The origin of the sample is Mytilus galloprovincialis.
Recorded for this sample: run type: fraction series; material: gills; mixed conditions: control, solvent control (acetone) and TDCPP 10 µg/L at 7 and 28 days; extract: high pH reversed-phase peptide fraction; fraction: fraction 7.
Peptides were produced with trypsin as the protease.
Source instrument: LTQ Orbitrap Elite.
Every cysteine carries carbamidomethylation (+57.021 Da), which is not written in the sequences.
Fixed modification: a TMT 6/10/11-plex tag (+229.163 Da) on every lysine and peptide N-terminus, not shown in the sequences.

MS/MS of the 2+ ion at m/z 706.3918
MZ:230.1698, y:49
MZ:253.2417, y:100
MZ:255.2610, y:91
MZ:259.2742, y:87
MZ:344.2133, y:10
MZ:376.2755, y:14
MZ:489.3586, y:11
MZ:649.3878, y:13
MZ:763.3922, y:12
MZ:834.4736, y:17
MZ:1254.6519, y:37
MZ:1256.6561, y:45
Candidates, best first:
1. NSFGQCLK - 99%
Modifications: only the fixed ones
Formula: C56[13C]8H104N14[15N]2O17S
Monoisotopic mass: 1410.7695 Da
Cleavages seen: 5 of 7
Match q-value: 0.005
From protein: Lipocalin/cytosolic fatty-acid binding domain-containing protein (MGAL_10B080599, A0A8B6DQX4)
Neutral mass: 1410.769 Da
Order not shown by the fragments: S2-F3, G4-Q5
Interpreted peaks: whole tag 230.1698, y5 834.4736, y1 376.2755, y3 649.3878, b5 763.3922, y2 489.3586, b1 344.2133